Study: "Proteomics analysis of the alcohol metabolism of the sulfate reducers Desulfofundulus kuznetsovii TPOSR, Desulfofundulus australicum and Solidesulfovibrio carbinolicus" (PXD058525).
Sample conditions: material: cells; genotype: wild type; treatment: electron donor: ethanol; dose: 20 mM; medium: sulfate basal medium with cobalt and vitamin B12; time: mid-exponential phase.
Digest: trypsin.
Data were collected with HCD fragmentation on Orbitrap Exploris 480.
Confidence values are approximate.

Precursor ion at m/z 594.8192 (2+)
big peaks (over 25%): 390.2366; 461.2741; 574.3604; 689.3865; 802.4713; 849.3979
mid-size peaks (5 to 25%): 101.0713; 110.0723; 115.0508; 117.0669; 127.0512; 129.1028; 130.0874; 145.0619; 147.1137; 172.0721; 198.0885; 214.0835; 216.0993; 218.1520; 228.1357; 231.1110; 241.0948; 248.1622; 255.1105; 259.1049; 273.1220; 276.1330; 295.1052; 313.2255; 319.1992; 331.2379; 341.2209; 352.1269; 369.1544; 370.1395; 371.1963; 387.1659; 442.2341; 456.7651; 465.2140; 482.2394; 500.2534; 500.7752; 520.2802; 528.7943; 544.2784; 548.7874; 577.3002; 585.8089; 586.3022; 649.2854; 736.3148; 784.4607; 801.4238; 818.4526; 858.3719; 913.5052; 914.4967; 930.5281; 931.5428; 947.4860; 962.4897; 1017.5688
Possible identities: {"GGGSQLDLAAATK": "99%"}
Modified residues: none | Formula: C49H85N15O19 | Monoisotopic mass: 1187.6146 Da | Share of listed intensity explained: 73% | Bond coverage: 11 of 12 | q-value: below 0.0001 | Source protein: Quinolinate synthase (C3Y92_08320, A0A4P6HK20) | Precursor neutral mass: 1187.624 Da | Order taken from the database: none
Annotated peaks: 101.0713 immonium Q, 115.0508 b2, 117.0669 int GS-CO, 127.0512 int GS-H2O, 129.1028 y1-H2O, 130.0874 y1-NH3, 145.0619 int GS, 147.1137 y1, 172.0721 b3, 198.0885 int SQ-H2O, 216.0993 int SQ, 231.1110 a4, 241.0948 b4-H2O, 248.1622 y2, 255.1105 int GSQ-H2O, 259.1049 b4, 273.1220 int GSQ, 319.1992 y3, 369.1544 b5-H2O, 370.1395 b5-NH3, 371.1963 int DLAA, 387.1659 b5, 390.2366 y4, 456.7651 y9-H2O²⁺, 461.2741 y5, 482.2394 b6-H2O, 500.2534 b6, 500.7752 y10-NH3²⁺, 528.7943 y11-H2O²⁺, 574.3604 y6, 585.8089 p-H2O²⁺, 586.3022 p-NH3²⁺, 689.3865 y7, 784.4607 y8-H2O, 802.4713 y8, 913.5052 y9-NH3, 930.5281 y9, 1017.5688 y10